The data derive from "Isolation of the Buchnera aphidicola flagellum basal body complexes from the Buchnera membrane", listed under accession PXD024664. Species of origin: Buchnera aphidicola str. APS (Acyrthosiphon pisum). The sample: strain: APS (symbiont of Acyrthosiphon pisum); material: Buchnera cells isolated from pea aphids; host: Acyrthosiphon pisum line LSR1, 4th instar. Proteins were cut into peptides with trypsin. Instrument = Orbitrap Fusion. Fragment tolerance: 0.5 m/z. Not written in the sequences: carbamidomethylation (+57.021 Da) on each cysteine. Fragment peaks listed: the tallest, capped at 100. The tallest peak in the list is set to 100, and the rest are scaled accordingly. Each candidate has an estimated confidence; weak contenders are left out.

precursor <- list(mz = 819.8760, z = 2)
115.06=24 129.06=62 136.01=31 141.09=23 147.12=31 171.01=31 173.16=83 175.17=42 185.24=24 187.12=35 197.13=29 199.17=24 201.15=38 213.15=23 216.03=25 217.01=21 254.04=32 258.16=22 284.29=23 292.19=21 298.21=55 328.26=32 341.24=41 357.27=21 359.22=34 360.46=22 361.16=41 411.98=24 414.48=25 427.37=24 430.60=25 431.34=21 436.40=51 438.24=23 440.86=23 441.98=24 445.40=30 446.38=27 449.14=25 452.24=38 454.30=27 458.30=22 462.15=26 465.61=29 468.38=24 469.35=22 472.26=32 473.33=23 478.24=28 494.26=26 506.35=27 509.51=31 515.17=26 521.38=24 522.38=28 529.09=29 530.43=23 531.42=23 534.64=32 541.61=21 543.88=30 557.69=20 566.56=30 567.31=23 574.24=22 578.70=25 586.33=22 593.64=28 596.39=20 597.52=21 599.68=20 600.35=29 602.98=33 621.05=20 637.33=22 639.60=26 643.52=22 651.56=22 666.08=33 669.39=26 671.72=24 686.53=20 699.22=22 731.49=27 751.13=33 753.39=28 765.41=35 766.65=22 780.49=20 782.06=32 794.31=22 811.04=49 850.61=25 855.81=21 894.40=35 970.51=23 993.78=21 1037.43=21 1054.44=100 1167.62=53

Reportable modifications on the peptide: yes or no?
No, there is none to report.

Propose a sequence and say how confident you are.
- SIGTLICEQNCSEK, 0.99

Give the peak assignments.
147.12 is y1; 637.33 is y5; 765.41 is y6; 894.40 is y7; 1054.44 is y8; 1167.62 is y9; 201.15 is b2; 258.16 is b3; 359.22 is b4; 472.26 is b5; 129.06 is y1-H2O; 1037.43 is y8-NH3; 341.24 is b4-H2O; 454.30 is b5-H2O; 567.31 is b6-H2O; 173.16 is a2; 811.04 is prec-H2O 2+

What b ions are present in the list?
b2, b3, b4 and b5.

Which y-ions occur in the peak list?
y1, y5, y6, y7, y8 and y9.

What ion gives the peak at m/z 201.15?
m/z 201.15 = b2; the first 2 residues (SI), charge 1+.